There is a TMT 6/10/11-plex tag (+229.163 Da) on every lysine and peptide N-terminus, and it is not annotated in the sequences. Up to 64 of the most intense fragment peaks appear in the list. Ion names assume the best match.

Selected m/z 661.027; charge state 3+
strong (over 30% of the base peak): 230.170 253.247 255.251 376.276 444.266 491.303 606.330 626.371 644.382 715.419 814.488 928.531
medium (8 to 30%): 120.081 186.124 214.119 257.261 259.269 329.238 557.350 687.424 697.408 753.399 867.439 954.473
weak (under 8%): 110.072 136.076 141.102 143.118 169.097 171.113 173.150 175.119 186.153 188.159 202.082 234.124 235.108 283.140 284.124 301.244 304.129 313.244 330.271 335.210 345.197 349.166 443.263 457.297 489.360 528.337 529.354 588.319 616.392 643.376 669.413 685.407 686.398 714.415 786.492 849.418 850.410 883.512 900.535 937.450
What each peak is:
376.276  y1
491.303  y2
606.330  y3
753.399  y4
867.439  y5
954.473  y6
329.238  b1
444.266  b2
557.350  b3
644.382  b4
715.419  b5
814.488  b6
928.531  b7
588.319  y3-H2O
850.410  y5-NH3
937.450  y6-NH3
626.371  b4-H2O
697.408  b5-H2O
301.244  a1
529.354  a3
687.424  a5
786.492  a6
900.535  a7
143.118  int AV-CO
171.113  int AV
186.124  int VN-CO
202.082  int SN
214.119  int VN
120.081  imm F
230.170  tag ion
Rank 1: VDISAVNVSNFDDK, 0.99
Modified residues: only the fixed ones
Backbone bonds with an ion: 13 of 13
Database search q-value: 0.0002
Source protein: 60S ribosomal protein L6-3 (KIW84_071380, A0A9D4VIN0)
Neutral mass: 1980.059 Da
Stretches of unproven order: none

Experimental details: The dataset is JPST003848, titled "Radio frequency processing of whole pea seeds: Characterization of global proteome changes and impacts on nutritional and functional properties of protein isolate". The sample comes from Lathyrus oleraceus subsp. oleraceus. Recorded for this sample: material: seed protein isolate. Proteins were proteolysed with trypsin. The experiment used Q Exactive as its mass spectrometer.